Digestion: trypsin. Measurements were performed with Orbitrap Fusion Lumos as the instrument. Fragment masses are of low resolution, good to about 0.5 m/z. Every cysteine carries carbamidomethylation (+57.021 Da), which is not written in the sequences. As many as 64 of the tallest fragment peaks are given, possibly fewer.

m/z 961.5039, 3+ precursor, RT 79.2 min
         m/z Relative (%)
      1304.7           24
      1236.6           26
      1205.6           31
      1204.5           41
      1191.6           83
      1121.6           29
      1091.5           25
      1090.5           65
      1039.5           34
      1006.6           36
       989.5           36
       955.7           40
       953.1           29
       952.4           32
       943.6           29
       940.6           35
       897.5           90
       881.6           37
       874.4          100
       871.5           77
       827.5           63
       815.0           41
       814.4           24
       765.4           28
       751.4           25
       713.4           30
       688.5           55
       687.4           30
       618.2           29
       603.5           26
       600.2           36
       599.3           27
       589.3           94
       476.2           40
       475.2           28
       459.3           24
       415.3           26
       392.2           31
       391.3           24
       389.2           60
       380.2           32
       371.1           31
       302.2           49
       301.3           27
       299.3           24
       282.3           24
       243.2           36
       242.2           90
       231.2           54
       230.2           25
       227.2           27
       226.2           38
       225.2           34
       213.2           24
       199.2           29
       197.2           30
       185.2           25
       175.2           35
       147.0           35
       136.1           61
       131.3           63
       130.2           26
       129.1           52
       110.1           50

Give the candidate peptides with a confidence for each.
RVTELLDLVGLGDKHDSYPANLSGGQK
Estimated probability: 99%
Alternatives: nothing close

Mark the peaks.
110.1 = H immonium; 129.1 = a1 or y1-H2O; 136.1 = Y immonium; 147.0 = y1; 371.1 = y4-H2O; 389.2 = y4; 476.2 = y5; 589.3 = y6; 599.3 = b5; 687.4 = y13^2; 751.4 = y14^2; 765.4 = b21^3; 827.5 = b7; 871.5 = y9; 881.6 = b16^2; 940.6 = b8; 955.7 = parent-H2O^3; 1006.6 = b18^2; 1090.5 = b20^2; 1121.6 = y11; 1204.5 = b22^2; 1236.6 = y12; 1304.7 = b25^2

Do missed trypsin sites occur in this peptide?
2 altogether: after R1 and K14.

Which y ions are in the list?
y1, y4, y5, y6, y9, y11, y12, y13 and y14.